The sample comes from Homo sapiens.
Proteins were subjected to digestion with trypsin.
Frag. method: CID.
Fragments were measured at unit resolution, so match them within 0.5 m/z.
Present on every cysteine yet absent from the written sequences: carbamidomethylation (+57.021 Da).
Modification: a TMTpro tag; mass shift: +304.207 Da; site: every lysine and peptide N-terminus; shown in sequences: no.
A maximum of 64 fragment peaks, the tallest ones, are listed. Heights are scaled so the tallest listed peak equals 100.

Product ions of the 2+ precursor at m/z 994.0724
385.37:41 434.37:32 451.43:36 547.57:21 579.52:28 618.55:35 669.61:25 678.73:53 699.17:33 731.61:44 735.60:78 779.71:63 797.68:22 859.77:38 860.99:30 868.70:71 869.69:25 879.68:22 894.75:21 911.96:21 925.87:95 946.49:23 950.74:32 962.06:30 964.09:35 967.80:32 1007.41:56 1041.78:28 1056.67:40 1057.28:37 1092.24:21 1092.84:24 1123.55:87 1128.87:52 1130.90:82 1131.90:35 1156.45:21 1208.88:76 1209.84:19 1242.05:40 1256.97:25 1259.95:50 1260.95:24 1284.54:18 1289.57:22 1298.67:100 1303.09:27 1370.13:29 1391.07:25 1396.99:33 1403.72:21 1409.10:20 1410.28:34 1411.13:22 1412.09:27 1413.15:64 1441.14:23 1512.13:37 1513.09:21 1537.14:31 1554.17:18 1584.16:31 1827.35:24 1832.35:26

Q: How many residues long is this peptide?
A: It contains 12 residues.

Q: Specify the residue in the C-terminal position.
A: Residue: lysine (K).

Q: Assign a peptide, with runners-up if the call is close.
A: ELALQSFDTVQK
Posterior probability: 0.99
Not ruled out: none close

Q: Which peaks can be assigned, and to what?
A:
1208.88  b8
779.71  y4
678.73  y3
1128.87  y7
731.61  b4
859.77  b5
451.43  y1
618.55  b3
434.37  b1
1537.14  b11
1370.13  y9
579.52  y2
1041.78  y6
1256.97  y8
1391.07  b10-18
1441.14  y10
894.75  y5
547.57  b2
1409.10  b10
1209.84  b8 13C
1554.17  y11

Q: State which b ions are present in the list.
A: b1, b2, b3, b4, b5, b8, b10 and b11.

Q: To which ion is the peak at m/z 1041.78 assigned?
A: What appears at m/z 1041.78 is y6, namely the last 6 residues (FDTVQK), charge 1+.